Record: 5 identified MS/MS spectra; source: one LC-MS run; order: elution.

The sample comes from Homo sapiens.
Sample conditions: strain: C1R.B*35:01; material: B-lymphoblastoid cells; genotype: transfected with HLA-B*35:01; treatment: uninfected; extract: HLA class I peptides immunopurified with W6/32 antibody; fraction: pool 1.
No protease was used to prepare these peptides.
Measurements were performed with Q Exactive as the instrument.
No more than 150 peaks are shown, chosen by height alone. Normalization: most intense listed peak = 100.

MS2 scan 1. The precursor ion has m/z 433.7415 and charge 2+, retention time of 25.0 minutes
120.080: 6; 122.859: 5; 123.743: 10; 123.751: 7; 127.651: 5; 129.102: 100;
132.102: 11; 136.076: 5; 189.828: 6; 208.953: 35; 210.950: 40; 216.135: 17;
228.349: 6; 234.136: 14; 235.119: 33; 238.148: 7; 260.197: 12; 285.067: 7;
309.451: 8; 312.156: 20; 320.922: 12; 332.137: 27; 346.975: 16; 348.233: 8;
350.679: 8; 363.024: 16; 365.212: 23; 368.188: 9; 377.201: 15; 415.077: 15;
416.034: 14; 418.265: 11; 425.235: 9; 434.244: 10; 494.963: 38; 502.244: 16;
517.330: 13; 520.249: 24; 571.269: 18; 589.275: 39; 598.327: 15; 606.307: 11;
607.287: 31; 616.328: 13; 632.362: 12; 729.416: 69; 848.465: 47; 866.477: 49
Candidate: HPDVASKL
ID confidence: very strong
Precursor error: +3.1 ppm | Cleavages seen: 7 of 7 | Taxon: Homo sapiens | Neutral mass: 865.468 Da
Assigned peaks: y1 at 132.102, b2 at 235.119, y2 at 260.197, int. PDV at 312.156, b3-H2O at 332.137, y7^2 at 365.212, b7^2 at 368.188, y4 at 418.265, parent-NH3^2 at 425.235, b5-H2O at 502.244, y5 at 517.330, b5 at 520.249, b6-H2O at 589.275, b6 at 607.287, y6 at 632.362, y7 at 729.416, parent at 866.477

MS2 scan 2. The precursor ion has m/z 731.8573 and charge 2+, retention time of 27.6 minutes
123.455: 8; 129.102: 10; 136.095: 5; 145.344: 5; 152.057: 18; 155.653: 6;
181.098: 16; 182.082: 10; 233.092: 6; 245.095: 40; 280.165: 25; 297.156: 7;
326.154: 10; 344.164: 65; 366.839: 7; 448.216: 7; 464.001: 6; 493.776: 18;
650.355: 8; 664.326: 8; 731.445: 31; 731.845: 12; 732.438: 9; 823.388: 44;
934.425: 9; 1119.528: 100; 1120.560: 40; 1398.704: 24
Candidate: M(+15.99)PVPAQPKAGGSGSY
ID confidence: strong
Precursor error: +5.4 ppm | Cleavages seen: 4 of 14 | Taxon: Homo sapiens | Neutral mass: 1461.700 Da
Assigned peaks: b2-CH4SO at 181.098, y1 at 182.082, b2 at 245.095, b3-CH4SO at 280.165, int. PAQ at 297.156, b3-H2O at 326.154, b3 at 344.164, y9 at 823.388, y10-NH3 at 934.425, y12 at 1119.528, b12-NH3 at 1120.560

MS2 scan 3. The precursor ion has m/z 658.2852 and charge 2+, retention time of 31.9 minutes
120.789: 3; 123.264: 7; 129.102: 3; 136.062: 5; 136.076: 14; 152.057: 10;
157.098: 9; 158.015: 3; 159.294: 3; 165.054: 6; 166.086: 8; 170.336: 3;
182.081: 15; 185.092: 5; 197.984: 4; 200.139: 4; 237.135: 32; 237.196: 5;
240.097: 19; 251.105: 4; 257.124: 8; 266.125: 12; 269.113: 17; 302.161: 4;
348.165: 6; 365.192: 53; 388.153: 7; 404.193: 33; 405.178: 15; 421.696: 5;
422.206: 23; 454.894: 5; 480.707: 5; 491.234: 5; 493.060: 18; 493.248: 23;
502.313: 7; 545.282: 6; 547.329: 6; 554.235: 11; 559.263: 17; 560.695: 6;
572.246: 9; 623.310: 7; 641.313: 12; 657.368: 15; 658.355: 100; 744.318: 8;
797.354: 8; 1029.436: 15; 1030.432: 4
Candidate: SPYSHPQYSSY
ID confidence: very strong
Precursor error: +3.2 ppm | Cleavages seen: 5 of 10 | Taxon: Homo sapiens | Neutral mass: 1314.556 Da
Assigned peaks: Y immonium at 136.076, a2 at 157.098, y1 at 182.081, b2 at 185.092, y2-H2O at 251.105, y2 at 269.113, b5-H2O at 554.235, b5 at 572.246, y6 at 744.318, b7 at 797.354, b9-H2O at 1029.436, b9-H2O+i at 1030.432

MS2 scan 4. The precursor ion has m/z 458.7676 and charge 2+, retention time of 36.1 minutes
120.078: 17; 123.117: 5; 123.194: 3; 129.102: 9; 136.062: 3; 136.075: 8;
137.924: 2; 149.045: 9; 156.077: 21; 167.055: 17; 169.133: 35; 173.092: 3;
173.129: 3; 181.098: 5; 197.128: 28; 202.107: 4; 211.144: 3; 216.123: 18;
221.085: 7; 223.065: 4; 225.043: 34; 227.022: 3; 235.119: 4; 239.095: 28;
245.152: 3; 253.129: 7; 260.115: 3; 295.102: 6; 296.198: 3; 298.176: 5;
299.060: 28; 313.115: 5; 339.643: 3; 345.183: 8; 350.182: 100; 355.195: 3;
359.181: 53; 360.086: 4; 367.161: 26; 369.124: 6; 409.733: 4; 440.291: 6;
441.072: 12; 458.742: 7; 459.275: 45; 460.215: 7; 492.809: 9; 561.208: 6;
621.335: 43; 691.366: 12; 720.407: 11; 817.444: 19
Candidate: VPVTGIPPH
ID confidence: very strong
Precursor error: +3.1 ppm | Cleavages seen: 5 of 8 | Taxon: Homo sapiens | Neutral mass: 915.521 Da
Assigned peaks: y1 at 156.077, a2 at 169.133, b2 at 197.128, int. IP at 211.144, y2-H2O at 235.119, y2 at 253.129, b3 at 296.198, int. PVT at 298.176, y3 at 350.182, int. PVTG at 355.195, y6 at 621.335, y7 at 720.407

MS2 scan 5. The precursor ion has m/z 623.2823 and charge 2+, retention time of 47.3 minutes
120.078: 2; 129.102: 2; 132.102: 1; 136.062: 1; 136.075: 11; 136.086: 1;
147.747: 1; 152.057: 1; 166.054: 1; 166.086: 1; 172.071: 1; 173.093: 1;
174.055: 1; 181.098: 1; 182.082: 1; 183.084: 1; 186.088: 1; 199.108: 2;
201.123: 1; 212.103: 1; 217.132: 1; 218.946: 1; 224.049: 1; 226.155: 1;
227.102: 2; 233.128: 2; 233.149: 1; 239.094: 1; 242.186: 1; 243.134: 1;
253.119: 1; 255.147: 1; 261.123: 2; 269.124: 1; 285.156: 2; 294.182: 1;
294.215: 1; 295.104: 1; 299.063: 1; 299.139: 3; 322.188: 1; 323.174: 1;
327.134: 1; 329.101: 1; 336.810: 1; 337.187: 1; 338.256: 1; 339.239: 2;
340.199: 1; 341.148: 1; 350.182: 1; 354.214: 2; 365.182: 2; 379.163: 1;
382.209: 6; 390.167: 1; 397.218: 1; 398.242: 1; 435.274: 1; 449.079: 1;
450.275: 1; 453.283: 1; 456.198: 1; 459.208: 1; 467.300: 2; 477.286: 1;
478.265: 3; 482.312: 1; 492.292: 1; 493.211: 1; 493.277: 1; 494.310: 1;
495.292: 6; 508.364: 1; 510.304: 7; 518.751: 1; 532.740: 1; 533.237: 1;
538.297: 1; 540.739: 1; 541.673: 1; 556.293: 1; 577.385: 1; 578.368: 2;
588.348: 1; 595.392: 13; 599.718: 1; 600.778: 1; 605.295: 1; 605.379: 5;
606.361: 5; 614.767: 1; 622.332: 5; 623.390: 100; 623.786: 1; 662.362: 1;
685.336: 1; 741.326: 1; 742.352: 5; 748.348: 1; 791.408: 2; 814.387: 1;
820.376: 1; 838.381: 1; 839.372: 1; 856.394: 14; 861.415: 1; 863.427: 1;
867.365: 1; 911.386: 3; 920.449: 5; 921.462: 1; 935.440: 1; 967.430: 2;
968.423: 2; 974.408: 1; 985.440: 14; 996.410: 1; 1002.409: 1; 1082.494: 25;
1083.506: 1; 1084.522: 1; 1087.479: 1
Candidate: YPENGERFSF
ID confidence: very strong
Precursor error: +3.1 ppm | Cleavages seen: 8 of 9 | Taxon: Homo sapiens | Neutral mass: 1244.550 Da
Assigned peaks: F immonium at 120.078, Y immonium at 136.075, y1 at 166.086, int. NG at 172.071, int. PE-CO at 199.108, int. PE at 227.102, a2 at 233.128, y2 at 253.119, b2 at 261.123, int. PEN at 341.148, b3 at 390.167, y9-H2O^2 at 532.740, y9-NH3^2 at 533.237, b9^2 at 540.739, y4 at 556.293, parent-NH3^2 at 614.767, y5 at 685.336, y6 at 742.352, y7-H2O at 838.381, y7-NH3 at 839.372, y7 at 856.394, y8-H2O at 967.430, y8 at 985.440, y9 at 1082.494, y9+i at 1083.506